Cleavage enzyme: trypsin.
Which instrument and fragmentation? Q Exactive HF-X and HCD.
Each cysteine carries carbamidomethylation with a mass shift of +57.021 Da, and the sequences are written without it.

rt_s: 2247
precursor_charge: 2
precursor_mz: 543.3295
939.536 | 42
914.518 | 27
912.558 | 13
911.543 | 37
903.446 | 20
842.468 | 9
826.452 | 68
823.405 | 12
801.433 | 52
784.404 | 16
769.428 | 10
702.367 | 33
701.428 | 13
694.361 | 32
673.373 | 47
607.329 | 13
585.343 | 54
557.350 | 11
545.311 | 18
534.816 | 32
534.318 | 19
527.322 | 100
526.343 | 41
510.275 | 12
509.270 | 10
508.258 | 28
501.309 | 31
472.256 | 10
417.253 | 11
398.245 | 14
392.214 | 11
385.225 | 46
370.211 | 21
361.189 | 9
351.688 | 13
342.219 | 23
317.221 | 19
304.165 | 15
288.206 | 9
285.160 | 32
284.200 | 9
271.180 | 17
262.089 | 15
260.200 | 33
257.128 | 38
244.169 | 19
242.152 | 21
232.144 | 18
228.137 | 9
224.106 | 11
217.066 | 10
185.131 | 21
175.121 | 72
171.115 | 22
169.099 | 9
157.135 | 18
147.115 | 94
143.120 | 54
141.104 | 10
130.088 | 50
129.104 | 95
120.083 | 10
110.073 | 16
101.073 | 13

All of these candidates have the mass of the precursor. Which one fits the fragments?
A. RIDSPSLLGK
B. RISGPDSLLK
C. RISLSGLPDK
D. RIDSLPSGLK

Candidate D.

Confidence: secure, 99%
Marked peaks: [(147.115, "y(1)"), (260.200, "y(2)"), (317.221, "y(3)"), (501.309, "y(5)"), (701.428, "y(7)"), (385.225, "b(3)"), (472.256, "b(4)"), (585.343, "b(5)"), (769.428, "b(7)"), (826.452, "b(8)"), (939.536, "b(9)"), (129.104, "y(1)-H2O"), (130.088, "y(1)-NH3"), (242.152, "y(5)-H2O++"), (557.350, "a(5)"), (911.543, "a(9)"), (534.318, "precursor-H2O++"), (534.816, "precursor-NH3++")]
Probably mixed in: M[Oxidation]NESVFEGR, 2+, precursor 542.75. Ions: y(1) 175.121, y(2) 232.144, b(2) 262.089, y(3) 361.189, y(4) 508.258, y(5) 607.329, y(6) 694.361, y(7) 823.405